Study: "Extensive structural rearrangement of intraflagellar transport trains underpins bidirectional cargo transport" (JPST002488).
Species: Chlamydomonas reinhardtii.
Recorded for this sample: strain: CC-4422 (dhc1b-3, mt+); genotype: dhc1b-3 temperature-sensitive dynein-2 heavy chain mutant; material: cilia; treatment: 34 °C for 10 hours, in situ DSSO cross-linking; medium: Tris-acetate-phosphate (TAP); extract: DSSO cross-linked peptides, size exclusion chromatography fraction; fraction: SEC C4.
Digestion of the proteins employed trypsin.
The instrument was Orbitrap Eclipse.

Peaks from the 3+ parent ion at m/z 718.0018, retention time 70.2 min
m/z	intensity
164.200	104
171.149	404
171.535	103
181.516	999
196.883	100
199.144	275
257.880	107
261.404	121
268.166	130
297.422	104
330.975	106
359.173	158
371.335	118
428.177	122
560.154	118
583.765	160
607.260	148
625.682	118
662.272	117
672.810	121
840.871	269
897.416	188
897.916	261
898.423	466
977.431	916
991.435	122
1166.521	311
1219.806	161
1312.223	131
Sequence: VVC[Carbamidomethyl]LQEAWHMPFAFC[Carbamidomethyl]TR (very likely)
Calculated monoisotopic mass: 2150.9852 Da; Bonds covered: 5 of 16; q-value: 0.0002; From protein: Beta-ureidopropionase (CHLRE_01g022650v5, A8HPY4); Species: Chlamydomonas reinhardtii
Annotated peaks:
  898.423 y7+
  1166.521 y9+
  583.765 y9++
  840.871 y13++
  897.416 y14++
  977.431 y15++
  199.144 b2+
  359.173 b3+
  171.149 a2+
  897.916 y14++ M+1